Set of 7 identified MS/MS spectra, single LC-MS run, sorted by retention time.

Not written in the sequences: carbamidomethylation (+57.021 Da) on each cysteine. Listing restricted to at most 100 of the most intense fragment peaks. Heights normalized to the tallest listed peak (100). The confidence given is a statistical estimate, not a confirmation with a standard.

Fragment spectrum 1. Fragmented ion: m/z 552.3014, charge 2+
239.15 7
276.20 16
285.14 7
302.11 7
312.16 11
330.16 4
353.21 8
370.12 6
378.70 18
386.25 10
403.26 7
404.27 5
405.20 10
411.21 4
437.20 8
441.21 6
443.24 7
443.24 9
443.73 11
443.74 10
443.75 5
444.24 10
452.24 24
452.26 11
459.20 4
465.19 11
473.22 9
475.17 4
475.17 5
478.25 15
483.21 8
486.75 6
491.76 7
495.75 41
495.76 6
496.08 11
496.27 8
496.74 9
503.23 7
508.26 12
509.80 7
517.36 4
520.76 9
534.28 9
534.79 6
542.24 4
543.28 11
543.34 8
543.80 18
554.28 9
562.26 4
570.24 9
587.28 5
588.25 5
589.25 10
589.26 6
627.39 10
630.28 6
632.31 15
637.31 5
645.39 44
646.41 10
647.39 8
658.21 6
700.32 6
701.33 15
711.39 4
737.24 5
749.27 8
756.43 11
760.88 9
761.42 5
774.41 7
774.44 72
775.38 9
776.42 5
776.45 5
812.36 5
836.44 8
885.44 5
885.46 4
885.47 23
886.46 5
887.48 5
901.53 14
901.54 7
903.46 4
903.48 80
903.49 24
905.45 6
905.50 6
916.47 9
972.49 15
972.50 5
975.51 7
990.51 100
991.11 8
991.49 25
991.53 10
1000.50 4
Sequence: LSEEEIQKK [secure]
Calculated mass: 1102.5870 Da | Precursor mass error: +1.1 ppm | Residues whose order the peaks leave open: Q7-K9
Fragment annotation:
312.16,b3-H2O
403.26,y3
441.21,b4-H2O
443.24,y7-H2O++
443.73,y7-NH3++
452.24,y7++
475.17,SEEE internal
486.75,y8-H2O++
495.76,y8++
570.24,b5-H2O
588.25,b5
627.39,y5-H2O
645.39,y5
701.33,b6
756.43,y6-H2O
774.44,y6
812.36,b7-NH3
885.47,y7-H2O
886.46,y7-NH3
903.48,y7
972.50,y8-H2O
990.51,y8

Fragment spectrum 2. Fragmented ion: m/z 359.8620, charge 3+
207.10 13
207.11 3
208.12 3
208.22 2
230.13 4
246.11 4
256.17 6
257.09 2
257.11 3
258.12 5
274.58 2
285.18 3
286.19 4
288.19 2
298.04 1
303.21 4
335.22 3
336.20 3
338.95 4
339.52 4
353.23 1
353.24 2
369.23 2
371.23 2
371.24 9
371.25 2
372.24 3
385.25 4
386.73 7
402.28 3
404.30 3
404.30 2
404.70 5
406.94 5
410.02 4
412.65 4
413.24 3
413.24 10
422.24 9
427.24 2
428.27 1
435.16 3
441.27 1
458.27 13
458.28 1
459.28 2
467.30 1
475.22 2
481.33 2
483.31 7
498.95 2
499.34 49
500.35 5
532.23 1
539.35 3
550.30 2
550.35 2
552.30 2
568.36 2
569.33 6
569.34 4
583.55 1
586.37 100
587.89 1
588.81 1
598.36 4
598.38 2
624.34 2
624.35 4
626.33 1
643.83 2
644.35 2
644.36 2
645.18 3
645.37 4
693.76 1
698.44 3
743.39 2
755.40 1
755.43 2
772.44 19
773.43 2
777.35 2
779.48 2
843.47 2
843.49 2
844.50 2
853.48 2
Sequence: SFAWSPVRK [probable]
Calculated mass: 1076.5767 Da | Precursor mass error: -11.6 ppm | Residues whose order the peaks leave open: S1-F2, R8-K9
Fragment annotation:
207.11,a2
230.13,AW-CO internal
258.12,AW internal
286.19,y2-NH3
303.21,y2
353.23,PVR internal
386.73,y6++
402.28,y3
413.24,y7-H2O++
422.24,y7++
481.33,y4-H2O
499.34,y4
568.36,y5-H2O
569.34,y5-NH3
586.37,y5
755.43,y6-NH3
772.44,y6
843.49,y7
844.50,y7 13C

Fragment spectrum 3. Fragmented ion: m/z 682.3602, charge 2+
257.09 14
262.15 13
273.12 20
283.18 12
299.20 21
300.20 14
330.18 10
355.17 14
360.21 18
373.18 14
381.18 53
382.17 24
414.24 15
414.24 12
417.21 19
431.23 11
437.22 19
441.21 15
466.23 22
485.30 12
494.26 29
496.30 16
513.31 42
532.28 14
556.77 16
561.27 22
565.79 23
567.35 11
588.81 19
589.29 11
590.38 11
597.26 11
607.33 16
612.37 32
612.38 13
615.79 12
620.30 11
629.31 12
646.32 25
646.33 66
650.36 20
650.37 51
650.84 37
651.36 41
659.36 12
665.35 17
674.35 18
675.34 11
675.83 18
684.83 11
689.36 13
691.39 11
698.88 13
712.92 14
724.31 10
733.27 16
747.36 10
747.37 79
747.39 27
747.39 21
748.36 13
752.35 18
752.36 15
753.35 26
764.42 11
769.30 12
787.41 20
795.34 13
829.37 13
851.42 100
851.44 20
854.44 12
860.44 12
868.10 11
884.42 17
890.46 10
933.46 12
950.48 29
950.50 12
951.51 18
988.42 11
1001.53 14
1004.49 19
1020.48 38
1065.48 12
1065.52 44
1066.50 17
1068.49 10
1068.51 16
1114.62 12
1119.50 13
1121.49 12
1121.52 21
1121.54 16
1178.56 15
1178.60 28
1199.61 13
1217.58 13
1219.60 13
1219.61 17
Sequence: GKLDVVEELM[Oxidation]SK [secure]
Calculated mass: 1362.7065 Da | Precursor mass error: -0.5 ppm | Residues whose order the peaks leave open: G1-K2, S11-K12
Fragment annotation:
381.18,y3
414.24,b4
417.21,y7-H2O++
494.26,y4
513.31,b5
565.79,b10++
612.37,b6
650.36,precursor-CH4SO++
752.35,y6
851.42,y7
933.46,y8-NH3
950.48,y8
1065.52,y9
1178.60,y10
1199.61,b11-H2O

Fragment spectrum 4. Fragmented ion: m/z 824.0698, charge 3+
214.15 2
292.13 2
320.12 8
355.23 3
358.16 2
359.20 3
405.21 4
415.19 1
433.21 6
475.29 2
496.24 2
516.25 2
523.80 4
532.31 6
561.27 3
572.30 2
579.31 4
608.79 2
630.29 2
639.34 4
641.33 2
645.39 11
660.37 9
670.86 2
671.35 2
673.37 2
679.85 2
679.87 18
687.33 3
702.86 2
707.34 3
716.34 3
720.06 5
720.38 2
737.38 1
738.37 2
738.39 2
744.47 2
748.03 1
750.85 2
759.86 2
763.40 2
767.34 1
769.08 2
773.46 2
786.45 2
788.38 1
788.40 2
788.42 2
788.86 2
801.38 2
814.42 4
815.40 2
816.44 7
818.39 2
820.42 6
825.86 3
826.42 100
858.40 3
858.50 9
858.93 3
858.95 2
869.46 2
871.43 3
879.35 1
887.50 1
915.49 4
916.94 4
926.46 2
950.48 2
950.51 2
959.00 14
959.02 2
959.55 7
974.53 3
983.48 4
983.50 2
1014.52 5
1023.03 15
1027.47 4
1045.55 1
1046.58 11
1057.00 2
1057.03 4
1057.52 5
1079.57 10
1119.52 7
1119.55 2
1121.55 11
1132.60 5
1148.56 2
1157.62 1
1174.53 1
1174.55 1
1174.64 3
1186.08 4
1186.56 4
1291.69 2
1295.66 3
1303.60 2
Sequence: VEEFNNYVAQKDEMIGQLNTK [probable]
Calculated mass: 2469.1846 Da | Precursor mass error: +1.2 ppm | Residues whose order the peaks leave open: Y7-V8, Q10-K11, D12-M14, G16-Q17, L18-K21
Fragment annotation:
358.16,b3
475.29,y4
660.37,y6
702.86,y12++
738.39,y13++
748.03,y19+++
773.46,y7
818.39,precursor-NH3+++
869.46,y15++
879.35,b7-NH3
926.46,y16++
983.48,y17++
1057.03,y18++
1121.55,y19++
1148.56,y10
1186.08,y20++

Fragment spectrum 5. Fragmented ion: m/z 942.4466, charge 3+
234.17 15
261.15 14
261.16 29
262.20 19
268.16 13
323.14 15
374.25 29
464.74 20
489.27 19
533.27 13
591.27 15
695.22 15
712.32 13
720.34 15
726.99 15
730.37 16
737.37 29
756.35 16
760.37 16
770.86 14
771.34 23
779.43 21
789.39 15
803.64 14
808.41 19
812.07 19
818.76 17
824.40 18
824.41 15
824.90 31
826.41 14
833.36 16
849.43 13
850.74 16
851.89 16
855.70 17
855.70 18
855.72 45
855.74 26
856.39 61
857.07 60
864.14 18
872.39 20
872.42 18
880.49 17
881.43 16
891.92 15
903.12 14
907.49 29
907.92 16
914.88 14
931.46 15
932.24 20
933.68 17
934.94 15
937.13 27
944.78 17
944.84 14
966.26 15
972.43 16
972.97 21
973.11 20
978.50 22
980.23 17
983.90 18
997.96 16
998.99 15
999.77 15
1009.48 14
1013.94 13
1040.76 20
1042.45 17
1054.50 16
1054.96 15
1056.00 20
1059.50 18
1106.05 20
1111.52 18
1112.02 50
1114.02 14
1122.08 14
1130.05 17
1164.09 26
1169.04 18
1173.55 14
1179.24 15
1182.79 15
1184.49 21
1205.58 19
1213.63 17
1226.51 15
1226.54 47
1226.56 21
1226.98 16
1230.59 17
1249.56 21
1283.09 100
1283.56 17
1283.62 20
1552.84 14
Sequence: LFIDDNDMTIAGHPSNYLAGYNIDR [secure]
Calculated mass: 2824.3126 Da | Precursor mass error: +1.9 ppm | Residues whose order the peaks leave open: L1-F2, T9-I10, H13-P14, S15-L18, G20-R25
Fragment annotation:
261.16,b2
374.25,b3
489.27,b4
720.34,y6-NH3
737.37,y6
760.37,y13++
770.86,b14++
808.41,y7
824.40,y15++
824.90,y15++ 13C
833.36,b7
872.42,y16-NH3++
931.46,y17++
1009.48,b18++
1054.50,y19++
1111.52,y20++
1169.04,y21++
1226.54,y22++
1249.56,b11
1283.09,y23++

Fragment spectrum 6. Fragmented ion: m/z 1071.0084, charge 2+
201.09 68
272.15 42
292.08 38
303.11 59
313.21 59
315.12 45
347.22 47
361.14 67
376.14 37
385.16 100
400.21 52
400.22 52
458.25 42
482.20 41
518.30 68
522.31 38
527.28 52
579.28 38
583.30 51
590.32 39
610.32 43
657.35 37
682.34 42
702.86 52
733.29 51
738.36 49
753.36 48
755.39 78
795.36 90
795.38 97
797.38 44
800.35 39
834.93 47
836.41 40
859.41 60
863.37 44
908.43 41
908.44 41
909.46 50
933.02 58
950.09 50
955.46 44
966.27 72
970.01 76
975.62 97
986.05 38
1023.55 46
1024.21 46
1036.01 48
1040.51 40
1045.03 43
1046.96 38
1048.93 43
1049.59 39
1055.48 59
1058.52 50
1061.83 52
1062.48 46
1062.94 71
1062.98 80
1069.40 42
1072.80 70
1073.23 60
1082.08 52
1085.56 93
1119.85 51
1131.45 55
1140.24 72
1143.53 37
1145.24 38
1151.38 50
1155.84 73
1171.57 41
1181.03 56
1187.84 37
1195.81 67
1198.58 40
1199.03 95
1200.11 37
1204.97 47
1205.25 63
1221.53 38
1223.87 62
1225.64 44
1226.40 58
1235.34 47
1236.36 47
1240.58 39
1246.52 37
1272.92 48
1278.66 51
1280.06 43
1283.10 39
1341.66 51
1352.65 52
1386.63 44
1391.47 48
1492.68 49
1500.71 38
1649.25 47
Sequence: AENLVDIEDAYIDGDIYGR [probable]
Calculated mass: 2139.9960 Da | Precursor mass error: +2.9 ppm | Residues whose order the peaks leave open: A1-E2, L4-V5, D6-I7, E8-Y11, D13-R19
Fragment annotation:
201.09,b2
315.12,b3
527.28,b5
738.36,b7-NH3
755.39,b7
795.36,y7
908.44,y8
1062.48,precursor-NH3++
1062.98,precursor-NH3++ 13C
1386.63,y12
1500.71,b14-H2O

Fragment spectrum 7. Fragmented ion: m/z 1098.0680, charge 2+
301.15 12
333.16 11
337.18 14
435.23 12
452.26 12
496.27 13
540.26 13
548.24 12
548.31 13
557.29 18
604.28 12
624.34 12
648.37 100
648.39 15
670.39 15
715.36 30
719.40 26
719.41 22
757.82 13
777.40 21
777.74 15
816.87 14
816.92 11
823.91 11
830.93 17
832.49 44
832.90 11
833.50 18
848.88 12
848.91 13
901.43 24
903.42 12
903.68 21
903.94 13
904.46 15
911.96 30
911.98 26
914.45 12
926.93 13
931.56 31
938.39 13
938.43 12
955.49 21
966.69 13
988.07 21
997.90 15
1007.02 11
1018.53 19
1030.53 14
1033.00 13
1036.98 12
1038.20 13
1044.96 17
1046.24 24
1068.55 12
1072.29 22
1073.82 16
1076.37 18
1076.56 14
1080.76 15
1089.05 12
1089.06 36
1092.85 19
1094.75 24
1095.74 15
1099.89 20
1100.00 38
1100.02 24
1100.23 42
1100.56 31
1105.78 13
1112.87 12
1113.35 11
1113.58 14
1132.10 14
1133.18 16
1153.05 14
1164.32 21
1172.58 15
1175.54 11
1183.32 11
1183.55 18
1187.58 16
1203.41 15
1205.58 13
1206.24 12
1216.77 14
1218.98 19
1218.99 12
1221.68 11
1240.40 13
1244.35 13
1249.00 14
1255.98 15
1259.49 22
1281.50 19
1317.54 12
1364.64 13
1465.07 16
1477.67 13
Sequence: AITSPSGTADSFEVLAPVAFSK [probable]
Calculated mass: 2194.1158 Da | Precursor mass error: +2.6 ppm | Residues whose order the peaks leave open: A1-T3, P5-S6, G7-T8, A9-D10, S11-E13, P17-K22
Fragment annotation:
435.23,y4-NH3
557.29,b6
648.37,y6
715.36,b8
719.41,y7
832.49,y8
901.43,b10
911.96,y18++
931.56,y9
955.49,y19++
1089.06,precursor-H2O++

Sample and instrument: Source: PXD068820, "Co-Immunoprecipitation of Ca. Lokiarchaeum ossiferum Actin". Origin (species): Candidatus Lokiarchaeum ossiferum. The study asks which proteins interact with the archaeal actin homologue (Lokiactin) in the Asgard archaeon Candidatus Lokiarchaeum ossiferum, as part of work on actin-dependent protrusion dynamics and crawling motility. Formaldehyde-crosslinked enrichment cultures were lysed, and Lokiactin complexes were immunoprecipitated with an anti-Lokiactin antibody, with IgG beads as the negative control, in replicate pull-downs. Digestion of the proteins employed trypsin. The spectra were recorded on timsTOF HT.